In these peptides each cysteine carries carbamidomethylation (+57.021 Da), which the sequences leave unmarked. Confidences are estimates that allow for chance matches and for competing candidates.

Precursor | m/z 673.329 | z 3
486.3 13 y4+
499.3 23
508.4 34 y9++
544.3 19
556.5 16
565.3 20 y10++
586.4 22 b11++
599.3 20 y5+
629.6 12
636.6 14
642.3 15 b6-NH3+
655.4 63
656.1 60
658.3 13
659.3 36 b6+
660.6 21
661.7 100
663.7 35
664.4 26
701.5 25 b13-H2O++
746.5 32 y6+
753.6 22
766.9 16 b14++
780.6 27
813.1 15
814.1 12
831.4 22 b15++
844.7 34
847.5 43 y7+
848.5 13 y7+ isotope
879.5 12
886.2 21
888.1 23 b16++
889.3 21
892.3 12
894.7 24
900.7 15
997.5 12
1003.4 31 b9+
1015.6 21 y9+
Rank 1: NDNSDITENPATFLELPK
Probability correct: 99%
Formula: C87H136N22O33
Explained intensity: 38%
Backbone bonds with an ion: 9 of 17
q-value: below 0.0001
Neutral mass: 2016.965 Da

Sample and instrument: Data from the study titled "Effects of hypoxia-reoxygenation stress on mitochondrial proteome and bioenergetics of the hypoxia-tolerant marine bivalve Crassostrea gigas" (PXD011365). Organism of origin: Magallana gigas. Sample conditions: material: gill mitochondria; extract: phosphoprotein-enriched mitochondrial proteins. Proteins were proteolysed with trypsin. Fragmentation mode: CID. Fragment tolerance: 0.5 m/z.